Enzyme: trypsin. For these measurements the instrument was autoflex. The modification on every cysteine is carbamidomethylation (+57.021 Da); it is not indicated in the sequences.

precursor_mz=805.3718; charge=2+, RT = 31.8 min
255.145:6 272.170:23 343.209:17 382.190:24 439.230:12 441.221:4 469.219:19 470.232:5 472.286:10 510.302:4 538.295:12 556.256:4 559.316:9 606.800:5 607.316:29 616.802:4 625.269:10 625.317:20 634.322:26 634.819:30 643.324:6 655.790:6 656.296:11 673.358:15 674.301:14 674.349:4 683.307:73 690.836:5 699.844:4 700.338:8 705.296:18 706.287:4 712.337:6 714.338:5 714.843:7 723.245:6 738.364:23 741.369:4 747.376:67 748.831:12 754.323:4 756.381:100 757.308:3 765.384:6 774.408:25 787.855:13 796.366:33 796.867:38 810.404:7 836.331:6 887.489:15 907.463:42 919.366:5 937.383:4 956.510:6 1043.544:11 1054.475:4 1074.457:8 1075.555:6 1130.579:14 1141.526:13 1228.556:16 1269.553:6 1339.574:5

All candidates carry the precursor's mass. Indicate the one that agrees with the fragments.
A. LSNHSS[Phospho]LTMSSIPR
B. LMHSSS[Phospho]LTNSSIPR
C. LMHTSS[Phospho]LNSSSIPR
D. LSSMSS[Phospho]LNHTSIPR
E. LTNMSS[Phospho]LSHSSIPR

Final answer: B, LMHSSS[Phospho]LTNSSIPR. How many b and y ions does each candidate match? 4 for A, 17 for B, 7 for C, 3 for D and 4 for E.

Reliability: 0.98
Assignments: y2 (272.17), y4 (472.29), y5 (559.32), y6 (673.36), y7 (774.41), y8 (887.49), y9 (1054.48), y10 (1141.53), y11 (1228.56), y12++ (683.31), y13++ (748.83), b3 (382.19), b4 (469.22), b5 (556.26), b6 (723.25), b7 (836.33), b8 (937.38), y2-NH3 (255.15), y9-H3PO4 (956.51), y10-H3PO4 (1043.54), y11-H3PO4 (1130.58), y12-H3PO4++ (634.32), y12-H2O++ (674.30), y13-H3PO4++ (699.84), b6-H3PO4 (625.27), b7-H3PO4 (738.36), b8-H2O (919.37), precursor-H3PO4++ (756.38), precursor-H2O++ (796.37), precursor-NH3++ (796.87), y12-H3PO4++ M+1 (634.82)